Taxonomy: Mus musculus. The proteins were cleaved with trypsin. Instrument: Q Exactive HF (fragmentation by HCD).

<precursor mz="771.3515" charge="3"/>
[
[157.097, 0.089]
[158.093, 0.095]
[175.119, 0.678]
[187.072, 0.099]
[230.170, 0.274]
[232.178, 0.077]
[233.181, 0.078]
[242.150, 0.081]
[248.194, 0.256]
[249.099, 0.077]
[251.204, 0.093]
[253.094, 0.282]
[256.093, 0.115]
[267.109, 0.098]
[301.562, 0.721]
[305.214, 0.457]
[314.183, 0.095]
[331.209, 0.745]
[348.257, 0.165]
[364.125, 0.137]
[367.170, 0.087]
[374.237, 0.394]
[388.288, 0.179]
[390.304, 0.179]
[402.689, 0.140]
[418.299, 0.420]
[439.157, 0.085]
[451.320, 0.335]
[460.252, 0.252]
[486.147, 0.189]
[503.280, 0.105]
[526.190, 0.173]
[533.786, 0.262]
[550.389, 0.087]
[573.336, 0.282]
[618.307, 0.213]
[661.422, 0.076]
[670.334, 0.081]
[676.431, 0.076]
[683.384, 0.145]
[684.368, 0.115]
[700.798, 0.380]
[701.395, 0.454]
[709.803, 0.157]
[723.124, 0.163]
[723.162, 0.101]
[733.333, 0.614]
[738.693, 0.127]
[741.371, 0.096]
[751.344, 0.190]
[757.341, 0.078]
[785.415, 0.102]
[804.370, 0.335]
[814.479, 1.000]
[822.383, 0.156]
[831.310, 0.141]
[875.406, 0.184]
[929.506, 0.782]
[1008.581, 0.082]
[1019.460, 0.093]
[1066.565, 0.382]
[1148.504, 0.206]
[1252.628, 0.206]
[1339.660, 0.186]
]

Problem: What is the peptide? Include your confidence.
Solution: [TMTpro]-S[Phospho]EDDAASGEHDIQIEGVR - 0.99

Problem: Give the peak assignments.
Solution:
mz,ion
157.097,GV internal
158.093,y1-NH3
175.119,y1
187.072,DA internal
242.150,IQ internal
249.099,EH-H2O internal
253.094,HD internal
267.109,EH internal
305.214,whole tag
314.183,y3-NH3
331.209,y3
439.157,GEHD internal
460.252,y4
503.280,b2-H3PO4
533.786,y9++
573.336,y5
618.307,b3-H3PO4
670.334,y12++
683.384,y6-H2O
684.368,y6-NH3
700.798,b11-H3PO4++
701.395,y6
733.333,b4-H3PO4
738.693,p-H3PO4+++
741.371,y14++
757.341,b12-H3PO4++
804.370,b5-H3PO4
814.479,y7
831.310,b4
875.406,b6-H3PO4
929.506,y8
1019.460,b8-H3PO4
1066.565,y9
1148.504,b9-H3PO4
1252.628,y11
1339.660,y12

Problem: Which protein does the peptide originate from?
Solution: Synaptic vesicle 2-related protein (Svop, Q8BFT9), residues 25 to 42.